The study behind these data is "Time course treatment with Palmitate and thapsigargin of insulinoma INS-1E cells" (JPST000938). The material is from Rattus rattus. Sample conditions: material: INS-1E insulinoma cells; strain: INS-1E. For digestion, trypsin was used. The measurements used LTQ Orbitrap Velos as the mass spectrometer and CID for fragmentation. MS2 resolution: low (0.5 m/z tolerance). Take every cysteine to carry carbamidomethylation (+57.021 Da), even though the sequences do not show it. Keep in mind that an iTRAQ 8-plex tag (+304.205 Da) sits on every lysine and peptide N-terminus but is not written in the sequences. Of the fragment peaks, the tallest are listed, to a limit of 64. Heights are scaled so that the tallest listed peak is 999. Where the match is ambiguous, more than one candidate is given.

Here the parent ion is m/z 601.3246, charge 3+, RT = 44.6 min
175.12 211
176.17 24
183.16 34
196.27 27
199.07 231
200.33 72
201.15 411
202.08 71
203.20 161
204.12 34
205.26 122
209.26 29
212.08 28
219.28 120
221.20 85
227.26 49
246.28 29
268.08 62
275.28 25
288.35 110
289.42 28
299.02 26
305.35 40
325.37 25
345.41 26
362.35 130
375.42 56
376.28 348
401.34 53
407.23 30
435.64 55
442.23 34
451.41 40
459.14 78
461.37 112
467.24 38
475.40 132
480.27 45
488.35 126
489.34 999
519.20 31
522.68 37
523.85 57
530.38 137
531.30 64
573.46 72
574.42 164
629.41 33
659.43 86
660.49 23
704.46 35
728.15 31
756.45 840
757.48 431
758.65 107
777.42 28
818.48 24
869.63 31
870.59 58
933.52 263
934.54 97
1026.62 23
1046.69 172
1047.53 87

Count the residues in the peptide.
Residues: 14.

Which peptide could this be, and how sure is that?
GINDGGDLPEELLR
Confidence: 99%

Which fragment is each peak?
175.12 y1 | 288.35 y2 | 401.34 y3 | 201.15 y3(2+) | 530.38 y4 | 659.43 y5 | 756.45 y6 | 869.63 y7 | 362.35 b1 | 475.40 b2 | 704.46 b4 | 818.48 b6 | 933.52 b7 | 1046.69 b8 | 523.85 b8(2+) | 531.30 y4 isotope | 660.49 y5 isotope | 757.48 y6 isotope | 934.54 b7 isotope | 1047.53 b8 isotope